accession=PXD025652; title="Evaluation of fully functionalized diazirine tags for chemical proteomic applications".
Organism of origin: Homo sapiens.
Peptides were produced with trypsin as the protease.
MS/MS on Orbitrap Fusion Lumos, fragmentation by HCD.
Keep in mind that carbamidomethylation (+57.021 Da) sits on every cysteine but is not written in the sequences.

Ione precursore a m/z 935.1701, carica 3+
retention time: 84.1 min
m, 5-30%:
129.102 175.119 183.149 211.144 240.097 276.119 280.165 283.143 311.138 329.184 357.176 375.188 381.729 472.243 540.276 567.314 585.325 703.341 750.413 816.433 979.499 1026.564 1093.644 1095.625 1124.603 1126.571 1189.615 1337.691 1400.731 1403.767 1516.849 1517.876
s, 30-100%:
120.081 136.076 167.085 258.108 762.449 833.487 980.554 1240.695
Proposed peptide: SSTVPIPTVNQYLYFLFAPTLIYR 0.99
PTMs: none | Molecular formula: C136H203N29O35 | Calculated monoisotopic mass: 2802.4996 Da | Precursor mass error: -4.0 ppm | Matched intensity: 76% | Bond coverage: 13 of 23 | Protein: Sterol O-acyltransferase 1 (SOAT1, P35610) | Measured neutral mass: 2802.488 Da | Order not shown by the fragments: S1-T3, P7-Q11, P19-Y23
Annotated peaks: 120.081 -> imm. F, 136.076 -> imm. Y, 175.119 -> y1, 183.149 -> PI-CO internal, 211.144 -> PI internal, 258.108 -> b3-H2O, 276.119 -> b3, 283.143 -> YF-CO internal, 311.138 -> YF internal, 357.176 -> b4-H2O, 375.188 -> b4, 381.729 -> y6++, 472.243 -> b5, 540.276 -> PTVNQ internal, 567.314 -> b6-H2O, 585.325 -> b6, 703.341 -> PTVNQY internal, 750.413 -> y12-NH3++, 762.449 -> y6, 833.487 -> y7, 979.499 -> b10-NH3, 980.554 -> y8, 1093.644 -> y9, 1124.603 -> b11, 1240.695 -> y10, 1400.731 -> b13, 1403.767 -> y11, 1516.849 -> y12